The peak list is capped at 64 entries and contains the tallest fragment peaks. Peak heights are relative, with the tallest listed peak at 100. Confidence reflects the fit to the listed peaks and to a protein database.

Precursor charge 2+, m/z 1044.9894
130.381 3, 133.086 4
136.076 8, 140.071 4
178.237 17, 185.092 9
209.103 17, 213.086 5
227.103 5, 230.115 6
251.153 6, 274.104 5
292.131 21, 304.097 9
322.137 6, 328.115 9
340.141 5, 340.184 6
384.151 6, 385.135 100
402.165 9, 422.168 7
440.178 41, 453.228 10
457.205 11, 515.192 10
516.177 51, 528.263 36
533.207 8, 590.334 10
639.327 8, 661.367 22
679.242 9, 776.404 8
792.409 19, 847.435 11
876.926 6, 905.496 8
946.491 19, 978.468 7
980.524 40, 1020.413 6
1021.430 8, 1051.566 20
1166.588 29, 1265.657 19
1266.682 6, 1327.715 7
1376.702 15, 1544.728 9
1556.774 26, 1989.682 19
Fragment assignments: 528.26 y5; 980.52 y9; 1051.57 y10; 1166.59 y11; 1265.66 y12; 1556.77 y14; 230.12 b2; 402.17 b4; 533.21 b5; 1376.70 y13-17; 213.09 b2-17; 328.12 b3-17; 384.15 b4-18; 385.14 b4-17; 515.19 b5-18; 516.18 b5-17; 679.24 b6-17; 1020.41 b9-18; 1544.73 b14-17; 209.10 internal HA; 227.10 internal PE; 251.15 internal LH; 274.10 internal TDG; 292.13 internal YQ; 304.10 internal DGM; 453.23 internal LHAM; 590.33 internal PELLH; 661.37 internal PELLHA; 136.08 Imm-Y
Top hit: QTDGMYQVDAPELLHAMIG (90%)
Modified residues: none | Elemental formula: C90H141N23O30S2 | Calculated mass: 2087.9656 Da | Error: -0.7 ppm | Share of listed intensity explained: 69% | Bond coverage: 8 of 18 | Measured neutral mass: 2087.964 Da | Residues whose order the peaks leave open: Q1-T2, D3-G4, Y6-Q7, P11-L14, H15-G19

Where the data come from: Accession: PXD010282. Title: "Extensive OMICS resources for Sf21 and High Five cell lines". Species listed for the study: Spodoptera frugiperda and Trichoplusia ni. Conditions of this sample: strain: High Five; material: cells; extract: tryptic peptides, high pH reversed-phase prefractionated; method: MaxQuant Andromeda peak list, HCD FTMS. Protease: trypsin. The peak lists were processed by MaxQuant, which moves fragments of known charge to their 1+ m/z.